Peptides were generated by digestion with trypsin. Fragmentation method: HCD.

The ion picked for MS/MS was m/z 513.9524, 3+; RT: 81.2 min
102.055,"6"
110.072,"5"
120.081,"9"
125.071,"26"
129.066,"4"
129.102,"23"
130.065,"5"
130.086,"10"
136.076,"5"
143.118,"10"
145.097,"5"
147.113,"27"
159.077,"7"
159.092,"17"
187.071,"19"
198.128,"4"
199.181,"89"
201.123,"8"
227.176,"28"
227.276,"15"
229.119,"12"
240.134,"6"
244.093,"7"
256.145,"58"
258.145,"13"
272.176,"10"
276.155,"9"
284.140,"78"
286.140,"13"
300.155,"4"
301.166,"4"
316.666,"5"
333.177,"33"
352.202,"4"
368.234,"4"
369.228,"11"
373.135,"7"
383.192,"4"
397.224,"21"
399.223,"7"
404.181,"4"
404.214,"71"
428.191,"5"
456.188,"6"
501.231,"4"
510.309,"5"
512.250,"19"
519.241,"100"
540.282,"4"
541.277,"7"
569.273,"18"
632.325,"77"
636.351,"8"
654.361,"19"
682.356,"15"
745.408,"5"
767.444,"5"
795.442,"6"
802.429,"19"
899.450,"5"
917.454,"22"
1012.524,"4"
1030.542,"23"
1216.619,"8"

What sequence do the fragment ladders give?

The neutral mass of the precursor (m/z 513.9524, 3+) is 1538.835 Da.

In the y series, reading runs from the C-terminus and begins at water plus a proton (19.018):
y1 147.113: +128.095 = K
y2 276.155: +129.042 = E
y3 333.177: +57.022 = G
y4 404.214: +71.037 = A
y5 519.241: +115.027 = D
y6 632.325: +113.084 = L/I
y7 745.408: +113.083 = L/I
y8 802.429: +57.021 = G
y9 917.454: +115.025 = D
y10 1030.542: +113.088 = L/I
y11 1216.619: +186.077 = W
Whole peptide (MH+) minus the last y ion: 323.22 = a gap that this step does not resolve

The b-ion series, read from the N-terminus, with a start of 1.007 (one proton):
b2 227.176: +226.169 = perhaps L/I + L/I
b4 510.309: +283.133 = tentatively P + W, order unknown
b? 795.442: +285.133 = tentatively E + R, or V + W, order unknown

Joining the ladders at b 227.176 and y 1216.619: 97.05 = P

Result: (226.169 Da)PWLDGLLDAGEK, incomplete where a mass is shown. Read L as L or I.

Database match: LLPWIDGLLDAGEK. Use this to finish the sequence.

The gap of 226.169 is LL, calculated 226.168.
Total: 1538.834 Da calculated, 1538.835 Da from the precursor.

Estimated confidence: high, 99%
Fragment matches: 102.06 = imm E; 129.07 = int AG; 129.10 = y1-H2O; 130.09 = y1-NH3; 147.11 = y1; 159.08 = int DA-CO; 159.09 = imm W; 187.07 = int DA; 199.18 = a2; 201.12 = int ID-CO; 227.18 = b2; 229.12 = int ID; 244.09 = int DAG; 256.15 = int PW-CO; 258.15 = y2-H2O; 276.16 = y2; 284.14 = int PW; 286.14 = int IDG; 300.16 = int LDA; 316.67 = y6++; 333.18 = y3; 373.14 = int DAGE; 397.22 = int LPW; 399.22 = int IDGL; 404.21 = y4; 501.23 = y5-H2O; 510.31 = b4; 512.25 = int PWID; 519.24 = y5; 569.27 = int PWIDG; 632.33 = y6; 682.36 = int PWIDGL; 745.41 = y7; 767.44 = a7; 795.44 = b7; 802.43 = y8; 899.45 = y9-H2O; 917.45 = y9; 1012.52 = y10-H2O; 1030.54 = y10; 1216.62 = y11